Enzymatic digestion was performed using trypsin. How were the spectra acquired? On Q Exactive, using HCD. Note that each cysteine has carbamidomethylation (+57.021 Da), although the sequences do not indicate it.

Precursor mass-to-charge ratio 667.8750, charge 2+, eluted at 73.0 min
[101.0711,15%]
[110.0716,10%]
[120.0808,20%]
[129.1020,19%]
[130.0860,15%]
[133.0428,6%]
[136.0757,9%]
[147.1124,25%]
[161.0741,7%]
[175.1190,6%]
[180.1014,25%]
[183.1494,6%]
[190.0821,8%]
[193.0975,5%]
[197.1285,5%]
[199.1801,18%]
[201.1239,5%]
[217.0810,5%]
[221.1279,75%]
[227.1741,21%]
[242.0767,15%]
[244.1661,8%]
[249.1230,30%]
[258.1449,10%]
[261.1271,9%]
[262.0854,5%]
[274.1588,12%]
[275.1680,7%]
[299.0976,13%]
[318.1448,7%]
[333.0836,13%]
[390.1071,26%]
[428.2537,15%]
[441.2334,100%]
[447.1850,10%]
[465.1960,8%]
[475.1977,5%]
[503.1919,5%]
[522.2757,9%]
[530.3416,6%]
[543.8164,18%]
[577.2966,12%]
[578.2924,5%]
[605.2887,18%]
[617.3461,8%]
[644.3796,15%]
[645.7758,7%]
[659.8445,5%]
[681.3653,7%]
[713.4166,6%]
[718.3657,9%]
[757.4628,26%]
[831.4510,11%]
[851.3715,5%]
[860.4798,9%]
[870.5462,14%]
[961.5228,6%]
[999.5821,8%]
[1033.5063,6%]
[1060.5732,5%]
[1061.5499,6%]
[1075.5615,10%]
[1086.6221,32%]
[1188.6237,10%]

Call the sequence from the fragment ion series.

The neutral mass of the precursor (m/z 667.8750, 2+) is 1333.735 Da.

Start at 19.018 (water plus a proton) and follow the y series from the C-terminus:
y1 147.1124: +128.0946 = K
y2 275.1680: +128.0556 = Q
y4 530.3416: +255.1736 = a mass that would fit R + V
y5 644.3796: +114.0380 = N
y6 757.4628: +113.0832 = L/I
y7 870.5462: +113.0834 = L/I
y8 999.5821: +129.0359 = E
y9 1086.6221: +87.0400 = S
Remaining mass between the last y ion and MH+: 248.12 = a mass that would fit F + T

b ladder as read from the N-terminus, with a proton (1.007) as the base:
b2 249.1230: +248.1157 = a mass that would fit F + T
b4 465.1960: +216.0730 = a mass that would fit D + T, or E + S
b? 961.5228: +496.3268 = an unresolved gap
b? 1060.5732: +99.0504 = V
b? 1188.6237: +128.0505 = Q
Remaining mass between the last b ion and MH+ - H2O: 128.11 = K

From b 961.5228, y 530.3416 and the neutral mass: 156.11 = R

Sequence with mass gaps: <gap 248.1157>SELLNRVQK. L = Leu or Ile.

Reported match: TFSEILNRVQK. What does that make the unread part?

- TF: calculated 248.116, observed 248.1157
Peptide mass: 1333.735 Da (calculated).

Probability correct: 99%
Fragment annotation:
147.1124 → y1
275.1680 → y2
530.3416 → y4
644.3796 → y5
757.4628 → y6
870.5462 → y7
999.5821 → y8
1086.6221 → y9
543.8164 → y9^2
617.3461 → y10^2
249.1230 → b2
465.1960 → b4
961.5228 → b8
1060.5732 → b9
1188.6237 → b10
129.1020 → y1-H2O
130.0860 → y1-NH3
258.1449 → y2-NH3
318.1448 → b3-H2O
447.1850 → b4-H2O
522.2757 → b9-NH3^2
221.1279 → a2
199.1801 → internal IL-CO
217.0810 → internal SE
227.1741 → internal IL
101.0711 → imm. Q
120.0808 → imm. F